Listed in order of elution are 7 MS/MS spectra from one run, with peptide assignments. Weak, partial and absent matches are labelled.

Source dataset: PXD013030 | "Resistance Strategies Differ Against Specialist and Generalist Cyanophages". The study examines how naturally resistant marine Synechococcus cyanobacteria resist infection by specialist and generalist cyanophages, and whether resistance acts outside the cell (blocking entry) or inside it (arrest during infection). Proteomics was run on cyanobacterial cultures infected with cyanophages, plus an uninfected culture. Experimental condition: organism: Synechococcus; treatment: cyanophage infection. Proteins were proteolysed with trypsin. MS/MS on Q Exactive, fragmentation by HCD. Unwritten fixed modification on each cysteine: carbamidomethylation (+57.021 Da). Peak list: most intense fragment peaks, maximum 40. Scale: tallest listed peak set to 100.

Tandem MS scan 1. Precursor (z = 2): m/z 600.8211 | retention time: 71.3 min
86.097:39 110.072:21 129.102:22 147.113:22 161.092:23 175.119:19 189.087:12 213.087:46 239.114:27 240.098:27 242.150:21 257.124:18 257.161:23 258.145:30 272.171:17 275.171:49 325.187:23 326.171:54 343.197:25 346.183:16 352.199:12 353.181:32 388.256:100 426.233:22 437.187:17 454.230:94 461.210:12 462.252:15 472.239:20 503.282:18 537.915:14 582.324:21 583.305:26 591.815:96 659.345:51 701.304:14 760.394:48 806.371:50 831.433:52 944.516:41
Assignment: no confident match

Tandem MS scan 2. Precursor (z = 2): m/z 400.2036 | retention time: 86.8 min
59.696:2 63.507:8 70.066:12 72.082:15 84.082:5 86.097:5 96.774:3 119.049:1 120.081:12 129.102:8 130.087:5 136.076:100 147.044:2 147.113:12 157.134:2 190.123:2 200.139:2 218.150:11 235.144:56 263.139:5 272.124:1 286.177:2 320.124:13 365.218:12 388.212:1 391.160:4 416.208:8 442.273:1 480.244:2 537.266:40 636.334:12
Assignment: YVGDFAK (confidence 0.98)
Peak assignments:
immonium Y	136.076
a2	235.144
y5	537.266
immonium V	72.082
int GDF	320.124
y3	365.218
y6	636.334
immonium F	120.081
y1	147.113
y2	218.150
y1-H2O	129.102
immonium K-NH3	84.082
b2	263.139
y1-NH3	130.087
int GDFA	391.160
y2-H2O	200.139
y4	480.244
int VGD	272.124

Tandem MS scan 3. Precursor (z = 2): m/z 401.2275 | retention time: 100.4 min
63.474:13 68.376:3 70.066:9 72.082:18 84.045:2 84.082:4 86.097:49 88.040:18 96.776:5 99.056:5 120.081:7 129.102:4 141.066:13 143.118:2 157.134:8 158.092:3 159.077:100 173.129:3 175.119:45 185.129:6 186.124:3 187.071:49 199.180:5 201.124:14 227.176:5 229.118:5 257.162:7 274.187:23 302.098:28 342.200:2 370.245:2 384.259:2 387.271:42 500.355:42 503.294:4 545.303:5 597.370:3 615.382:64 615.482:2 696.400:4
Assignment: DADLIVR (confidence 0.85)
Peak assignments:
a2	159.077
y5	615.382
immonium L/I	86.097
b2	187.071
y1	175.119
y4	500.355
y3	387.271
b3	302.098
y2	274.187
immonium V	72.082
a1	88.040
int DL-CO	201.124
y2-NH3	257.162
int DL	229.118
int LI-CO	199.180
int LI	227.176
y5-H2O	597.370
y1-NH3	158.092
int DLI	342.200
y3-NH3	370.245

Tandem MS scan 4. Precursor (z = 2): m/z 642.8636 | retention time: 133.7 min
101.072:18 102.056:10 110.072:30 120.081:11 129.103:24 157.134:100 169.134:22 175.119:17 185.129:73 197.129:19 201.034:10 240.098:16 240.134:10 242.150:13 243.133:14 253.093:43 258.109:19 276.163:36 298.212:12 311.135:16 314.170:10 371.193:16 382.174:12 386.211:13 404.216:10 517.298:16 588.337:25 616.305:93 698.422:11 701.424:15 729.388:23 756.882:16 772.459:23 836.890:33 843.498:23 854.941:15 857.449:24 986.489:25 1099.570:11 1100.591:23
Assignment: unidentified

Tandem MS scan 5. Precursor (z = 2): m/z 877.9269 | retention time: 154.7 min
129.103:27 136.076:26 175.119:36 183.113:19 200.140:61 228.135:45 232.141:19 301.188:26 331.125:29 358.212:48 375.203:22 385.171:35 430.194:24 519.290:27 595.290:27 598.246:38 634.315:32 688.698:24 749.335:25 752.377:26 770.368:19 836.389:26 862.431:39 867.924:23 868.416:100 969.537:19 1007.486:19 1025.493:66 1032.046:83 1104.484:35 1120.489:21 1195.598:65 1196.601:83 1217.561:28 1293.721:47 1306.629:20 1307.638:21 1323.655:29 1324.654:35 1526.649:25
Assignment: no peptide assigned

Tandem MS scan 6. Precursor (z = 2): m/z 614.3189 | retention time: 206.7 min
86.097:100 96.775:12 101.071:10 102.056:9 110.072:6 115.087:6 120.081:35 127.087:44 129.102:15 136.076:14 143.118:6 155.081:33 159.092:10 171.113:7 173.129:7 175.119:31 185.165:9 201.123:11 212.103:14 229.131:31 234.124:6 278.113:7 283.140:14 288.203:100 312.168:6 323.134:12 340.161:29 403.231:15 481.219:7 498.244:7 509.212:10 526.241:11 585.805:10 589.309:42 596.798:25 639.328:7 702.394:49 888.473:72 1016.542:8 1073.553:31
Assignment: none found

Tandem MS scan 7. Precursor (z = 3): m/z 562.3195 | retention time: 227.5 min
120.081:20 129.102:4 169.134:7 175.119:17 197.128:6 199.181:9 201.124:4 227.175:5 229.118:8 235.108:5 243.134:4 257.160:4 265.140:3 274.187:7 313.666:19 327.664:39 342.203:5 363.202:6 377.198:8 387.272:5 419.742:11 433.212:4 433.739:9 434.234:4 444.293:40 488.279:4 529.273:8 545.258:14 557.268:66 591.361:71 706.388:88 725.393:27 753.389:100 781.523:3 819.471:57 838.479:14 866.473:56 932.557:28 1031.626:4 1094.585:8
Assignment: no reliable match